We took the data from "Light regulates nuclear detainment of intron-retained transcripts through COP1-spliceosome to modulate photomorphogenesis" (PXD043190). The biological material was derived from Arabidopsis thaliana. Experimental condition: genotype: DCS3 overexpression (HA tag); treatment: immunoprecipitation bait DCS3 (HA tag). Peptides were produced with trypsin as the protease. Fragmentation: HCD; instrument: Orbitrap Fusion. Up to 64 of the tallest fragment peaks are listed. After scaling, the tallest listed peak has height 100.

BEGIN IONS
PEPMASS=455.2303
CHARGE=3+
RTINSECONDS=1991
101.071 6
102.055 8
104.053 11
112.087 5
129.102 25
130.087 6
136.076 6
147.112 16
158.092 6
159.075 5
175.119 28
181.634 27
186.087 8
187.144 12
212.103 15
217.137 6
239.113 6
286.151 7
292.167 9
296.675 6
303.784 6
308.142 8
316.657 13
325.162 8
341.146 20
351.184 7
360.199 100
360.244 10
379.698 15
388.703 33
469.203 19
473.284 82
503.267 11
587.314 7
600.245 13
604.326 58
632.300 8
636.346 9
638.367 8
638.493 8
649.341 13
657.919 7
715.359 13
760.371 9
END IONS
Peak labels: y3 at 360.199, y4 at 473.284, y5 at 604.326, y1 at 175.119, internal PNE at 341.146, internal PNEQ at 469.203, internal PN at 212.103, y6-NH3 at 715.359, b5++ at 316.657, internal PNEQM at 600.245, M immonium at 104.053, b4 at 503.267, b2 at 292.167, b6 at 760.371, internal GQ at 186.087, b5-NH3++ at 308.142, E immonium at 102.055, b5 at 632.300, y2-NH3 at 286.151, Q immonium at 101.071, y1-NH3 at 158.092, Y immonium at 136.076, R-NH3 immonium at 112.087
Match: KYPNEQMLGQR [0.99]
Molecular formula: C58H94N18O18S
Theoretical neutral mass: 1362.6714 Da
Matched intensity: 66%
Cleavages seen: 7 of 10
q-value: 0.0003
Order not fixed by the main ion series: K1-Y2, P3-N4, G9-Q10